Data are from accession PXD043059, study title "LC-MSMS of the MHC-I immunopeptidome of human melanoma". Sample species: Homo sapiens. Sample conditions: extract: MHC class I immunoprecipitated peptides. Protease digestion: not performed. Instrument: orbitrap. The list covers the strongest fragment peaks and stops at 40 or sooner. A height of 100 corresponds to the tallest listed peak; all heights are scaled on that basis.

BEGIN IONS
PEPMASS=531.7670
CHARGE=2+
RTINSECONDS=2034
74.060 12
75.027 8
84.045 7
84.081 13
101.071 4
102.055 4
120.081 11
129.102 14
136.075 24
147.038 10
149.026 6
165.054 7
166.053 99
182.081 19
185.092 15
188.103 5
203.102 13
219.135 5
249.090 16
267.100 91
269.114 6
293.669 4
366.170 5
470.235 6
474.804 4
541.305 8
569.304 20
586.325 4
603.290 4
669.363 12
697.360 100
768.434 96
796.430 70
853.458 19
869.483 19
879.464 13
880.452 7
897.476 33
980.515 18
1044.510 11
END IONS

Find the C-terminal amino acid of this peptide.
That is methionine (M).

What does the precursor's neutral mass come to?
The calculation (m/z − 1.00728) × 2 returns 1061.519 Da.

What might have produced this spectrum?
SPREVQVTM[Oxidation]
Confidence: high, 99%

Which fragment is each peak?
Imm-T = 74.060, Imm-E-H2O = 84.045, Imm-Q = 101.071, Imm-E = 102.055, y1 = 166.053, b2 = 185.092, y2-CH4SO = 203.102, y2-H2O = 249.090, y2 = 267.100, y3 = 366.170, b4 = 470.235, a5 = 541.305, b5 = 569.304, a6 = 669.363, b6 = 697.360, a7 = 768.434, b7 = 796.430, a8 = 869.483, b8-H2O = 879.464, b8-NH3 = 880.452, b8 = 897.476

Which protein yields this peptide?
Growth/differentiation factor 15 (GDF15, Q99988), residues 231 to 239.

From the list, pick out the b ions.
b2, b4, b5, b6, b7 and b8.

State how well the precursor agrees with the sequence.
Taking 531.7660 as the calculated m/z, the error equals +1.8 ppm.

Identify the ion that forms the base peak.
At m/z 697.360: b6, corresponding to the first 6 residues (SPREVQ), charge 1+.